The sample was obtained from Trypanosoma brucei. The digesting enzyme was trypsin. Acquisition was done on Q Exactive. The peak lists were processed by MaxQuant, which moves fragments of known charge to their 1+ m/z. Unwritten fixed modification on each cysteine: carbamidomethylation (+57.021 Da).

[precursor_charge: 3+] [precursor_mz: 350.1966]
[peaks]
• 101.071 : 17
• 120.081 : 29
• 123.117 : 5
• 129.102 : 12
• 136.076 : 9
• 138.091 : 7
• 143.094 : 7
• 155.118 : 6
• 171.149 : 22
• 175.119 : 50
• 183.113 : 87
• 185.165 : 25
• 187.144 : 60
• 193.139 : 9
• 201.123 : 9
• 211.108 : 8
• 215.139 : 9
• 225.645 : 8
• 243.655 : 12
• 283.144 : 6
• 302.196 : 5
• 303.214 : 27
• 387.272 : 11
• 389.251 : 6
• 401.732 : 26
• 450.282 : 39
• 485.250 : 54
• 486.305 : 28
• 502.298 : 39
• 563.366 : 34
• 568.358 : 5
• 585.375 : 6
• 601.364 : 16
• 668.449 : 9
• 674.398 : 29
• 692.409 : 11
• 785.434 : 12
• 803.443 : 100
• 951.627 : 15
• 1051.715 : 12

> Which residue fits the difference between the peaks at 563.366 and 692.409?
For a gap of 129.043, the match is glutamate (E), with residue mass 129.043.

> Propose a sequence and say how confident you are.
EVQELFKR, confident, 99%

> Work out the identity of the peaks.
175.12	y(1)
303.21	y(2)
450.28	y(3)
225.65	y(3) 2+
563.37	y(4)
692.41	y(5)
674.40	y(5)-H2O
803.44	y(6)-NH3
401.73	y(6)-H2O 2+
211.11	b(2)-H2O
201.12	a(2)
101.07	immonium Q
120.08	immonium F

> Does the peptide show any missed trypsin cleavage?
Uncut after K7; total 1.